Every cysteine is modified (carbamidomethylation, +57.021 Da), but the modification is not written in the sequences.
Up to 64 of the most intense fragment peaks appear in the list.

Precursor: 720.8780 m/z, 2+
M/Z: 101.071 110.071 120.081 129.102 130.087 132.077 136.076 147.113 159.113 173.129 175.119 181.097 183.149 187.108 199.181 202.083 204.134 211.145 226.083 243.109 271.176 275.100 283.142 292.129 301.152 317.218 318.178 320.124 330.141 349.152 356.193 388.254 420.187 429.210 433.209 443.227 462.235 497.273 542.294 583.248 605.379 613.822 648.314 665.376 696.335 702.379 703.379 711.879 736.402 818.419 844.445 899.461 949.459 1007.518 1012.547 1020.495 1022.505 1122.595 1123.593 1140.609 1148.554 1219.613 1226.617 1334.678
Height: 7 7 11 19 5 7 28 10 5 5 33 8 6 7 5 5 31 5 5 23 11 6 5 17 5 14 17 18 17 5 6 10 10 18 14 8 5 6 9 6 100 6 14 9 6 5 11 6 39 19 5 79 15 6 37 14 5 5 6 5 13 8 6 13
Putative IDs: {"VSNQLYANYAIGK": "very strong, 99%"}
PTMs: none | Molecular formula: C65H101N17O20 | Theoretical neutral mass: 1439.7409 Da | Precursor error: +0.4 ppm | Intensity explained: 46% | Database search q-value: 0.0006 | Observed mass: 1439.741 Da | Specificity: one end was not made by the enzyme
Fragment matches: 101.07 -> immonium Q, 129.10 -> y1-H2O, 130.09 -> y1-NH3, 136.08 -> immonium Y, 147.11 -> y1, 159.11 -> a2, 187.11 -> b2, 204.13 -> y2, 283.14 -> b3-H2O, 301.15 -> b3, 317.22 -> y3, 330.14 -> internal SNQ, 349.15 -> internal YAN, 356.19 -> internal NQL, 388.25 -> y4, 420.19 -> internal ANYA, 429.21 -> b4, 443.23 -> internal SNQL, 462.24 -> internal LYAN, 542.29 -> b5, 711.88 -> precursor-H2O^2+, 736.40 -> y7, 899.46 -> y8, 1012.55 -> y9, 1140.61 -> y10, 1219.61 -> b11-H2O

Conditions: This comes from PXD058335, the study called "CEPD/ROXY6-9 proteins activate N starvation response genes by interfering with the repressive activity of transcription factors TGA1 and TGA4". Sample organism: Arabidopsis thaliana. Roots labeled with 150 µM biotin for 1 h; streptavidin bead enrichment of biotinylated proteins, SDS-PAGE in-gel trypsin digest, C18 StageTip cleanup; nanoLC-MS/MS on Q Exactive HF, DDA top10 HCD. Protein cleavage by trypsin. Mass spectrometer: Q Exactive HF. Multiply charged fragments may be listed at their singly charged m/z, since the data were charge-deconvoluted.